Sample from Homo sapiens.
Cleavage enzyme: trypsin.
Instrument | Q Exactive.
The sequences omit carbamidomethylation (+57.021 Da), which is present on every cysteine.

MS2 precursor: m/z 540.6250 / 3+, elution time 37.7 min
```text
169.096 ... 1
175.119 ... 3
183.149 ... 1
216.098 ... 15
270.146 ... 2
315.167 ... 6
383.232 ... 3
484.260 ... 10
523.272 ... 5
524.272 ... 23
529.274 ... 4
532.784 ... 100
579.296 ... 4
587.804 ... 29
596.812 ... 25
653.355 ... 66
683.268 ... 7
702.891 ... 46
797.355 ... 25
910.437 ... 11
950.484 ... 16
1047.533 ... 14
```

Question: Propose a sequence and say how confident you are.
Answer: TNVLQPPANRPQER - 0.99

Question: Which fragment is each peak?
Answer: [(175.119, "y(1)"), (529.274, "y(4)"), (484.260, "y(8)++"), (532.784, "y(9)++"), (596.812, "y(10)++"), (702.891, "y(12)++"), (216.098, "b(2)"), (315.167, "b(3)"), (950.484, "y(8)-NH3"), (1047.533, "y(9)-NH3"), (524.272, "y(9)-NH3++"), (587.804, "y(10)-H2O++"), (169.096, "internal PA")]